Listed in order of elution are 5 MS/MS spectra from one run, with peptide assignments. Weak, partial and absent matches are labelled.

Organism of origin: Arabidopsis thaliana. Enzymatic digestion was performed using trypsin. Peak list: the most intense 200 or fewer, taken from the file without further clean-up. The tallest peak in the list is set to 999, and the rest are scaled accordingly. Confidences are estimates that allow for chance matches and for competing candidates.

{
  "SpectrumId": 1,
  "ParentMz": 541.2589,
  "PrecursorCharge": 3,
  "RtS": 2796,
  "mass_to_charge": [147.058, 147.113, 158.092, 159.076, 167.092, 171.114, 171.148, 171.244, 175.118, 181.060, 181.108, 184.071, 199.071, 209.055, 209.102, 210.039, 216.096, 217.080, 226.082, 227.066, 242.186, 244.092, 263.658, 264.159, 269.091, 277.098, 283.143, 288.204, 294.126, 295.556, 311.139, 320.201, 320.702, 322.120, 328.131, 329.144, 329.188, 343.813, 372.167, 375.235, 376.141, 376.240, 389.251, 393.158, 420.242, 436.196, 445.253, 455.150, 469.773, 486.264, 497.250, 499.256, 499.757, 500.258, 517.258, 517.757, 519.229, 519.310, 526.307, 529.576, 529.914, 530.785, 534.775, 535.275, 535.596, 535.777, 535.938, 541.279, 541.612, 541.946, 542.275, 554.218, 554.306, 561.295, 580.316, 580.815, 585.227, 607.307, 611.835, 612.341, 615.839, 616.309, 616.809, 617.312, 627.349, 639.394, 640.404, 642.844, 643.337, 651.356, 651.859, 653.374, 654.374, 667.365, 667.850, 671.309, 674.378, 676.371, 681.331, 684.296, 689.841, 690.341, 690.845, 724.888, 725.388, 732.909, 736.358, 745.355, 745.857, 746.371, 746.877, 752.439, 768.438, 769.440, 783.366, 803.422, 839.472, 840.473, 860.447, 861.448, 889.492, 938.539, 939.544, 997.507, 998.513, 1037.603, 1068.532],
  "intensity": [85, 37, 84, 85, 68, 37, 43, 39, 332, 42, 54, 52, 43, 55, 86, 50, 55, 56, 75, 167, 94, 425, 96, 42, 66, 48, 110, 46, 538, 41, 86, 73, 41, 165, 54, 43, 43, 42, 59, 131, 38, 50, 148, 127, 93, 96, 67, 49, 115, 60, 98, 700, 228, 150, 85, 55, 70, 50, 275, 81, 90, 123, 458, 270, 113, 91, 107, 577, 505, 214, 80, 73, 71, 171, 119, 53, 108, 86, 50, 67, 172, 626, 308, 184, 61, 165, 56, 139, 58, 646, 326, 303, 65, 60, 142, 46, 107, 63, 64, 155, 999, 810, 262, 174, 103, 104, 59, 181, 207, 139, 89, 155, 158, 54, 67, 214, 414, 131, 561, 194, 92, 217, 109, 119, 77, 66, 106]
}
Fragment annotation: [(158.09, "y1-NH3"), (175.12, "y1"), (181.11, "int. AH-CO"), (209.10, "int. AH"), (216.10, "a2"), (226.08, "b2-H2O"), (227.07, "b2-NH3"), (244.09, "b2"), (283.14, "int. FY-CO"), (288.20, "y2"), (311.14, "int. FY"), (329.19, "y5-NH3²⁺"), (372.17, "int. YAH"), (375.24, "y3"), (376.24, "y3 13C"), (499.26, "y8²⁺"), (499.76, "y8²⁺ 13C"), (500.26, "y8²⁺ 13C2"), (534.78, "y9²⁺"), (535.28, "y9²⁺ 13C"), (535.78, "y9²⁺ 13C2"), (554.22, "b4"), (561.30, "y4"), (607.31, "y10-H2O²⁺"), (616.31, "y10²⁺"), (616.81, "y10²⁺ 13C"), (617.31, "y10²⁺ 13C2"), (674.38, "y5"), (681.33, "y11-NH3²⁺"), (689.84, "y11²⁺"), (690.34, "y11²⁺ 13C"), (690.85, "y11²⁺ 13C2"), (745.36, "y12-NH3²⁺"), (745.86, "y12-NH3²⁺ 13C"), (803.42, "y6"), (860.45, "y7"), (861.45, "y7 13C"), (997.51, "y8"), (998.51, "y8 13C"), (1068.53, "y9")]
Candidate sequences:
* DQFYAHGEIE[Carbamidomethyl]SIR (very likely, 85%)
* something unlisted (long shot, 15%)
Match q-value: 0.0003
Neutral mass: 1620.755 Da
Residues the ladder does not order: D1-Q2

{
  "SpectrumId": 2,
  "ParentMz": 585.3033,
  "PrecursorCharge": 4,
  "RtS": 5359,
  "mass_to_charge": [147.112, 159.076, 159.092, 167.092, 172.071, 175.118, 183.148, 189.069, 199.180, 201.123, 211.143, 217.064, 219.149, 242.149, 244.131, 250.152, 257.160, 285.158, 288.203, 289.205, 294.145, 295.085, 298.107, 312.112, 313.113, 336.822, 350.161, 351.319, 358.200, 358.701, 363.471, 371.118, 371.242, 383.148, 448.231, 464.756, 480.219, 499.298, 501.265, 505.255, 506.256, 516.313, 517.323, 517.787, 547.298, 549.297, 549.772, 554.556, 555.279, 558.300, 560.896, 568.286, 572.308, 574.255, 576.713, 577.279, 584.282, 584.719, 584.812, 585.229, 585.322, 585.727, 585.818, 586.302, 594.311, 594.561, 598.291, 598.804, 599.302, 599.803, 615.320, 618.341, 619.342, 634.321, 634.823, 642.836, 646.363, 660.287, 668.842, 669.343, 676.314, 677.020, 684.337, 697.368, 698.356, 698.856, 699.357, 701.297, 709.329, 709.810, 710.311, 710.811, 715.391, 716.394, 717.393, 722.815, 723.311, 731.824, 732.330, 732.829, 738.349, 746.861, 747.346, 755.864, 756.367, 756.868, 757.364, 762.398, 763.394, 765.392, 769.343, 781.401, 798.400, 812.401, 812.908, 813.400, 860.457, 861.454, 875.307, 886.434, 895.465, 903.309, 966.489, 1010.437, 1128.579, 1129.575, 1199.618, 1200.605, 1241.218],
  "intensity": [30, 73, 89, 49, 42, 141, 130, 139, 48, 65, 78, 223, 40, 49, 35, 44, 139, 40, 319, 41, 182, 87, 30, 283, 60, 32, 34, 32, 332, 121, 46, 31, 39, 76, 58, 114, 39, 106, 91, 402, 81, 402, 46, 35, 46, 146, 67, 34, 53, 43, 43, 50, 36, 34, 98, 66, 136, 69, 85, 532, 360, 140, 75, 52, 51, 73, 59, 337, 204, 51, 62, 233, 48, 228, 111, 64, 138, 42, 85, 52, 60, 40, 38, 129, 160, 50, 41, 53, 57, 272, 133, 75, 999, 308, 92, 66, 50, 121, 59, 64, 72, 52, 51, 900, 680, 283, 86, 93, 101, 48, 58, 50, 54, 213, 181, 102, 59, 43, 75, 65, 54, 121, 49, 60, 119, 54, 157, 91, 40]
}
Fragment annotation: [(159.08, "int. AS"), (175.12, "y1"), (183.15, "int. LP-CO"), (211.14, "int. LP"), (285.16, "int. GGVA"), (312.11, "b2"), (313.11, "b2 13C"), (358.20, "y6²⁺"), (358.70, "y6²⁺ 13C"), (383.15, "b3"), (448.23, "y3"), (505.26, "y4"), (506.26, "y4 13C"), (598.80, "b11²⁺"), (599.30, "b11²⁺ 13C"), (599.80, "b11²⁺ 13C2"), (618.34, "y5"), (619.34, "y5 13C"), (634.32, "b12²⁺"), (634.82, "b12²⁺ 13C"), (698.36, "b13²⁺"), (698.86, "b13²⁺ 13C"), (699.36, "b13²⁺ 13C2"), (715.39, "y6"), (716.39, "y6 13C"), (717.39, "y6 13C2"), (746.86, "b14-H2O²⁺"), (747.35, "b14-NH3²⁺"), (755.86, "b14²⁺"), (756.37, "b14²⁺ 13C"), (756.87, "b14²⁺ 13C2"), (757.36, "b14²⁺ 13C3"), (812.40, "b15²⁺"), (812.91, "b15²⁺ 13C"), (886.43, "b7")]
Candidate sequences:
* [Carbamyl]-MHASFIRPGGVAQDLPLGLC[Carbamidomethyl]R (likely, 70%)
* something unlisted (long shot, 30%)
Neutral mass: 2337.184 Da

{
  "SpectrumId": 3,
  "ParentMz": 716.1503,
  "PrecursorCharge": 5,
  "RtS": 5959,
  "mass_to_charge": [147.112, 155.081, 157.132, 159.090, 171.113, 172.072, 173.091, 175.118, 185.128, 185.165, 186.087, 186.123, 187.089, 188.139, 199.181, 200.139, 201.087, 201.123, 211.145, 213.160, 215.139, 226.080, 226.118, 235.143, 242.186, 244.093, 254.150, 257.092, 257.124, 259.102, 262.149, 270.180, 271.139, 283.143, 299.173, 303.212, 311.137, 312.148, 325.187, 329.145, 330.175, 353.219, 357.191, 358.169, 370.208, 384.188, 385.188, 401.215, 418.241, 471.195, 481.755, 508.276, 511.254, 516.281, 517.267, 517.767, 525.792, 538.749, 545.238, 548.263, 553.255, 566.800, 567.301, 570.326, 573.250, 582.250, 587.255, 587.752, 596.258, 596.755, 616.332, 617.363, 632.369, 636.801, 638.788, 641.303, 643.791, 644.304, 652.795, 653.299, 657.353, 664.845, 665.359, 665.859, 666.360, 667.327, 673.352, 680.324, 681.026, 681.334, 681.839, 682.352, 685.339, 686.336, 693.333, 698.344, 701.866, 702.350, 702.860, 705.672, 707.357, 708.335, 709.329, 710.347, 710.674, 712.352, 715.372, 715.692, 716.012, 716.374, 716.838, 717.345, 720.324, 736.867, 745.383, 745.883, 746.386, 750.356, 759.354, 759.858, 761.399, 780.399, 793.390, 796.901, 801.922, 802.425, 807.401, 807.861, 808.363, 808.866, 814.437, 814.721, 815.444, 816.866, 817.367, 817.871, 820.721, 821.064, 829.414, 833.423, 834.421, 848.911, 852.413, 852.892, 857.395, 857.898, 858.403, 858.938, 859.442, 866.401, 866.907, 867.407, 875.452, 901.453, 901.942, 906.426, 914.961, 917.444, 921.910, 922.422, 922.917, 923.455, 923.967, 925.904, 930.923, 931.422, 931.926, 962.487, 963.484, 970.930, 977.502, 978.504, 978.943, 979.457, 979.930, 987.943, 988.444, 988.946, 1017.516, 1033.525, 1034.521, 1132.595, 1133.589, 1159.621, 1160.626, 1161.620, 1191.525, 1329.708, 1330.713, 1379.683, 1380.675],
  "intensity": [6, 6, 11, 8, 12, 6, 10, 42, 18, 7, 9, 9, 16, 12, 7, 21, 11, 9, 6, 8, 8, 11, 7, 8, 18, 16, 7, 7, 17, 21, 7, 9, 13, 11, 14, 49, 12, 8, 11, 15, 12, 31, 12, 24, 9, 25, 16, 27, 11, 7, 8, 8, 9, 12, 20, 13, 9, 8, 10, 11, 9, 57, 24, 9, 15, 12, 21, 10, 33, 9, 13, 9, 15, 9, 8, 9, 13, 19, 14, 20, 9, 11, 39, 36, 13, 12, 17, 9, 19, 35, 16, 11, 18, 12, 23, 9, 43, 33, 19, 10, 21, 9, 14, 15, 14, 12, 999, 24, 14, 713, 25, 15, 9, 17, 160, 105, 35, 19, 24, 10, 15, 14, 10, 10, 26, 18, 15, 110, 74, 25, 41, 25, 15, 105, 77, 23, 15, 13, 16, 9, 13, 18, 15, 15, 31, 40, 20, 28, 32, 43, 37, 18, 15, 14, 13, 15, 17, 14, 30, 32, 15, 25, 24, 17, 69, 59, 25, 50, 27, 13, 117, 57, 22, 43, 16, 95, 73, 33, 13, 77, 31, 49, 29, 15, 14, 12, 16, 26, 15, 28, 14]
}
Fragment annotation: [(171.11, "int. GI"), (172.07, "int. GN"), (173.09, "a2"), (175.12, "y1"), (185.17, "int. IV-CO"), (201.09, "b2"), (201.12, "int. IS"), (213.16, "int. IV"), (215.14, "int. TL"), (226.08, "int. EN-H2O"), (244.09, "int. EN"), (259.10, "int. SGN"), (270.18, "int. VVA"), (271.14, "int. GNV"), (303.21, "y2"), (311.14, "b4-H2O"), (329.15, "b4"), (358.17, "int. SGNV"), (370.21, "int. GNVV"), (401.22, "y3-NH3"), (418.24, "y3"), (481.76, "y8²⁺"), (511.25, "b6-H2O"), (517.27, "y9²⁺"), (517.77, "y9²⁺ 13C"), (566.80, "y10²⁺"), (567.30, "y10²⁺ 13C"), (587.26, "b11-H2O²⁺"), (587.75, "b11-H2O²⁺ 13C"), (596.26, "b11²⁺"), (596.76, "b11²⁺ 13C"), (616.33, "y11²⁺"), (632.37, "y5"), (643.79, "b12-H2O²⁺"), (652.80, "b12²⁺"), (653.30, "b12²⁺ 13C"), (664.85, "y12-NH3²⁺"), (673.35, "y12²⁺"), (693.33, "b13-H2O²⁺"), (701.87, "y13²⁺"), (736.87, "y14-NH3²⁺"), (745.38, "y14²⁺"), (745.88, "y14²⁺ 13C"), (746.39, "y14²⁺ 13C2"), (750.36, "b14-H2O²⁺"), (759.35, "b14²⁺"), (759.86, "b14²⁺ 13C"), (801.92, "y15²⁺"), (802.43, "y15²⁺ 13C"), (807.86, "b15-H2O²⁺"), (808.36, "b15-H2O²⁺ 13C"), (808.87, "b15-H2O²⁺ 13C2"), (816.87, "b15²⁺"), (817.37, "b15²⁺ 13C"), (817.87, "b15²⁺ 13C2"), (857.40, "b16-H2O²⁺"), (857.90, "b16-NH3²⁺"), (858.40, "b16-NH3²⁺ 13C"), (858.94, "y16²⁺"), (859.44, "y16²⁺ 13C"), (866.40, "b16²⁺"), (866.91, "b16²⁺ 13C"), (867.41, "b16²⁺ 13C2"), (875.45, "y7"), (914.96, "y17-NH3²⁺"), (921.91, "b17-H2O²⁺"), (923.46, "y17²⁺"), (930.92, "b17²⁺"), (931.42, "b17²⁺ 13C"), (931.93, "b17²⁺ 13C2"), (962.49, "y8"), (963.48, "y8 13C"), (978.94, "b18-H2O²⁺"), (987.94, "b18²⁺"), (988.44, "b18²⁺ 13C"), (988.95, "b18²⁺ 13C2"), (1033.53, "y9"), (1034.52, "y9 13C"), (1132.60, "y10"), (1133.59, "y10 13C")]
Candidate sequences:
* EAAGISH[Carbamidomethyl]EDSHIVNDVENISGNVVASNETLDKR (long shot, 25%)
* EAAGISHEDSH[Carbamidomethyl]IVNDVENISGNVVASNETLDKR (long shot, 25%)
* [Carbamidomethyl]-EAAGISHEDSHIVNDVENISGNVVASNETLDKR (long shot, 5%)
* EAAGISHE[Carbamidomethyl]DSHIVNDVENISGNVVASNETLDKR (long shot, 5%)
* something unlisted (toss-up, 40%)
Neutral mass: 3575.715 Da

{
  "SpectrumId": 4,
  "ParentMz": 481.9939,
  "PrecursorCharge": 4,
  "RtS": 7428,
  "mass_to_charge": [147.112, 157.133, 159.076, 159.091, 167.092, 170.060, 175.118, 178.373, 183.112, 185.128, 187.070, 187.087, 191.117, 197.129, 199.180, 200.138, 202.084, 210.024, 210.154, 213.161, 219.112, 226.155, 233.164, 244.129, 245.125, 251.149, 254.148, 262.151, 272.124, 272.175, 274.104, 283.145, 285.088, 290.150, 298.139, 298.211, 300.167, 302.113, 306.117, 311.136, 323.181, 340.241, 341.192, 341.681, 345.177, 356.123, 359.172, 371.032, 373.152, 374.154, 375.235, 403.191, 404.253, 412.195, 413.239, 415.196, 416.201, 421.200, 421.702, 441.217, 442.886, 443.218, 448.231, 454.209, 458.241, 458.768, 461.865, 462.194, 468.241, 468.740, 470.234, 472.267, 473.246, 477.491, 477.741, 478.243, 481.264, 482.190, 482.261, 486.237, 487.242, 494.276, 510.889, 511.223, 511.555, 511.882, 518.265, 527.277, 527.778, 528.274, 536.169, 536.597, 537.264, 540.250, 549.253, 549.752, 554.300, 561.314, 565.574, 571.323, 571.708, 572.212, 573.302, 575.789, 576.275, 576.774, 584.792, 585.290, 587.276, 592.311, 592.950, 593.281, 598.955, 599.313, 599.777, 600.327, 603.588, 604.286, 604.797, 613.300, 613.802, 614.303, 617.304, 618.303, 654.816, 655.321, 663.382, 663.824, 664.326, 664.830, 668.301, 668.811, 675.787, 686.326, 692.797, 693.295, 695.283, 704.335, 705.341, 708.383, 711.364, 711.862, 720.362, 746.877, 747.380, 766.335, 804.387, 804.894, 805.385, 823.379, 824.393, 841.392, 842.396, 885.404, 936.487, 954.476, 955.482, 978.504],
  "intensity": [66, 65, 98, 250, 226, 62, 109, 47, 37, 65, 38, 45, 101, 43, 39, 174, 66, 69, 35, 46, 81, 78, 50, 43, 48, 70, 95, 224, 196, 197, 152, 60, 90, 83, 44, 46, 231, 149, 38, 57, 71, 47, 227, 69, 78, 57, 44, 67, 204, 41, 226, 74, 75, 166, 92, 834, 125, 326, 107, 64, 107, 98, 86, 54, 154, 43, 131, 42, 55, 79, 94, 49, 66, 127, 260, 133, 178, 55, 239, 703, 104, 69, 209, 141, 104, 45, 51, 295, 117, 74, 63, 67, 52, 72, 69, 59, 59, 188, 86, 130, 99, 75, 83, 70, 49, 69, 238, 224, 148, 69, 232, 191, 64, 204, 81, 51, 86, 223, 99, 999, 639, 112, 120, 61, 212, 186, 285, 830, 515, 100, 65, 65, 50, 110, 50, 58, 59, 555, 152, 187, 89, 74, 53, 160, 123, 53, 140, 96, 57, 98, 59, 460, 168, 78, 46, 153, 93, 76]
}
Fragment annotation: [(147.11, "y1"), (157.13, "int. AL-CO"), (159.08, "int. TG"), (159.09, "Imm-W"), (185.13, "int. AL"), (187.07, "int. DA"), (213.16, "int. VL"), (251.15, "int. LH"), (272.12, "int. GDV"), (272.18, "a2"), (274.10, "int. TGD"), (300.17, "b2"), (302.11, "int. WD"), (323.18, "y2-H2O"), (341.19, "y2"), (373.15, "int. WDA"), (374.15, "int. WDA 13C"), (412.20, "y6-H2O²⁺"), (415.20, "b3"), (416.20, "b3 13C"), (421.20, "y6²⁺"), (421.70, "y6²⁺ 13C"), (442.89, "y11³⁺"), (443.22, "y11³⁺ 13C"), (458.24, "a4"), (468.74, "y7-H2O²⁺"), (470.23, "y3"), (477.49, "precursor-H2O⁴⁺"), (477.74, "y7²⁺"), (478.24, "y7²⁺ 13C"), (486.24, "b4"), (487.24, "b4 13C"), (527.28, "y8²⁺"), (527.78, "y8²⁺ 13C"), (528.27, "y8²⁺ 13C2"), (571.32, "a5"), (575.79, "y9-H2O²⁺"), (576.28, "y9-NH3²⁺"), (576.77, "y9-NH3²⁺ 13C"), (584.79, "y9²⁺"), (585.29, "y9²⁺ 13C"), (599.31, "b5"), (613.30, "y10²⁺"), (613.80, "y10²⁺ 13C"), (614.30, "y10²⁺ 13C2"), (617.30, "y4"), (618.30, "y4 13C"), (654.82, "y11-H2O²⁺"), (655.32, "y11-H2O²⁺ 13C"), (663.82, "y11²⁺"), (664.33, "y11²⁺ 13C"), (664.83, "y11²⁺ 13C2"), (686.33, "y5-H2O"), (704.34, "y5"), (705.34, "y5 13C"), (711.36, "y12-H2O²⁺"), (711.86, "y12-H2O²⁺ 13C"), (720.36, "y12²⁺"), (746.88, "y13-H2O²⁺"), (747.38, "y13-H2O²⁺ 13C"), (804.39, "y14-H2O²⁺"), (804.89, "y14-H2O²⁺ 13C"), (823.38, "y6-H2O"), (841.39, "y6"), (842.40, "y6 13C"), (954.48, "y7"), (955.48, "y7 13C")]
Candidate sequences:
* LWDALTGDVLHSFEH[Carbamidomethyl]K (very likely, 90%)
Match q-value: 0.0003
Neutral mass: 1923.946 Da
Residues the ladder does not order: L1-W2

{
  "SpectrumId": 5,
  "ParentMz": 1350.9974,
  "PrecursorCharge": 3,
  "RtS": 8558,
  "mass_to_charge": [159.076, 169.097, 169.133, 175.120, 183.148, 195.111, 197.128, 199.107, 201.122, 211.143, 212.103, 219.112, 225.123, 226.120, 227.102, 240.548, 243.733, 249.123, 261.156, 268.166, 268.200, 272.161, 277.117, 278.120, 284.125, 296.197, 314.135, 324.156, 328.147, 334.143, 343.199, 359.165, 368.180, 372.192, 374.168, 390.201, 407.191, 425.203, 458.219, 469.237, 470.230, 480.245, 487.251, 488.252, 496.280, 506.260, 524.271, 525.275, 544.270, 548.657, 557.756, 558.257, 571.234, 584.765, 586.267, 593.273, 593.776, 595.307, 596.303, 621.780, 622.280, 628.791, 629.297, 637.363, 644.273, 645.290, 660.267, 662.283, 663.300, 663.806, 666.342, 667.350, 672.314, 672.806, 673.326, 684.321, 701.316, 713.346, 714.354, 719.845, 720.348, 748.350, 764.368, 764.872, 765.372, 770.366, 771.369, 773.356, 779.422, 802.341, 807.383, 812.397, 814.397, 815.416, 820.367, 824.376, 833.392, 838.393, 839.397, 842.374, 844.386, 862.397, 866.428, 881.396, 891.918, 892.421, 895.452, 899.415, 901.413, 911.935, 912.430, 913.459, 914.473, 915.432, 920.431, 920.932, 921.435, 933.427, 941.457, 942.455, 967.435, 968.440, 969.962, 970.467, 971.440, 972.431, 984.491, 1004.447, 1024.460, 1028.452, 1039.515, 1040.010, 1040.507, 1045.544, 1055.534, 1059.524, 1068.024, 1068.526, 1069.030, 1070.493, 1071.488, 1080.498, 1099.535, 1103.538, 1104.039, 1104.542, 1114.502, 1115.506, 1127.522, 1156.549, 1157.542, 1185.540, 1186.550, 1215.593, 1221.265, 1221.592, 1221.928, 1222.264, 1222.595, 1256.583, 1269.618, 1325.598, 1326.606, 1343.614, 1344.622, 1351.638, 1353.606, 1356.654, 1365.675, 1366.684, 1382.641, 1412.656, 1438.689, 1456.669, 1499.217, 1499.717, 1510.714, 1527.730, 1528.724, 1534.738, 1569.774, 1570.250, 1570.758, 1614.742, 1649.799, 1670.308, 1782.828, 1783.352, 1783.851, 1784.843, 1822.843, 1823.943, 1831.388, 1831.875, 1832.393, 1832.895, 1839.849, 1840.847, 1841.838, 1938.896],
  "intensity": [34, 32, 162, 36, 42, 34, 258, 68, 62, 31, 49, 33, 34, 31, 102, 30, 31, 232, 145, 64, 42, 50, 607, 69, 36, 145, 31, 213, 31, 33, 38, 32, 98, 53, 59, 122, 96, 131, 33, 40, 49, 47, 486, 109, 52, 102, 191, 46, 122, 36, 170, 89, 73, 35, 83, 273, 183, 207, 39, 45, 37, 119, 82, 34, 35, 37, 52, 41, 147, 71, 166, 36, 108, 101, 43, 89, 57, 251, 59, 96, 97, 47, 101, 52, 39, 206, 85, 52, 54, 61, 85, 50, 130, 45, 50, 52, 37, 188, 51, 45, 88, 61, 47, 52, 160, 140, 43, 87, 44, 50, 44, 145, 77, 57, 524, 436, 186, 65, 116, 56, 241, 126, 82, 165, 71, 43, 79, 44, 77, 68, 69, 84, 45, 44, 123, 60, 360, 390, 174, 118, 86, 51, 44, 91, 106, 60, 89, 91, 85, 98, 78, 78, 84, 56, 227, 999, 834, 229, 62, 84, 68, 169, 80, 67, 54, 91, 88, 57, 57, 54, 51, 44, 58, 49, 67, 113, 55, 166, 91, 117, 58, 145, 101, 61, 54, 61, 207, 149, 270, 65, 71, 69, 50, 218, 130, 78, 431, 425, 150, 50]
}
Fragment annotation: [(249.12, "a2"), (261.16, "y2"), (268.17, "int. APV"), (272.16, "int. TVA"), (277.12, "b2"), (278.12, "b2 13C"), (296.20, "int. PVV"), (314.14, "int. PES"), (324.16, "int. PPE"), (328.15, "int. PET"), (372.19, "b3-H2O"), (390.20, "b3"), (425.20, "int. PPET"), (469.24, "b4-H2O"), (487.25, "b4"), (488.25, "b4 13C"), (524.27, "int. PPETV"), (525.28, "int. PPETV 13C"), (544.27, "y4"), (571.23, "int. PESEQ"), (595.31, "int. PPETVA"), (673.33, "y5"), (684.32, "int. PESEQL"), (713.35, "b6"), (714.35, "b6 13C"), (770.37, "y6"), (771.37, "y6 13C"), (807.38, "y13²⁺"), (814.40, "b7"), (881.40, "y7-H2O"), (895.45, "b8-H2O"), (899.42, "y7"), (911.94, "y15-NH3²⁺"), (912.43, "y15-NH3²⁺ 13C"), (913.46, "b8"), (920.43, "y15²⁺"), (920.93, "y15²⁺ 13C"), (921.44, "y15²⁺ 13C2"), (969.96, "y16²⁺"), (970.47, "y16²⁺ 13C"), (984.49, "b9"), (1028.45, "y8"), (1055.53, "b10"), (1059.52, "y18-NH3²⁺"), (1068.02, "y18²⁺"), (1068.53, "y18²⁺ 13C"), (1069.03, "y18²⁺ 13C2"), (1103.54, "y19²⁺"), (1104.04, "y19²⁺ 13C"), (1104.54, "y19²⁺ 13C2"), (1156.55, "y9"), (1157.54, "y9 13C"), (1221.27, "y34³⁺"), (1269.62, "y10"), (1569.77, "y29²⁺"), (1782.83, "y33²⁺"), (1822.84, "y15-NH3"), (1831.39, "y34²⁺"), (1839.85, "y15"), (1840.85, "y15 13C"), (1841.84, "y15 13C2"), (1938.90, "y16")]
Candidate sequences:
* FELPPETVAAGDEFAASLAPVVPESEQLKEEPEPE[Carbamidomethyl]NK (likely, 70%)
* something unlisted (long shot, 30%)
Neutral mass: 4049.970 Da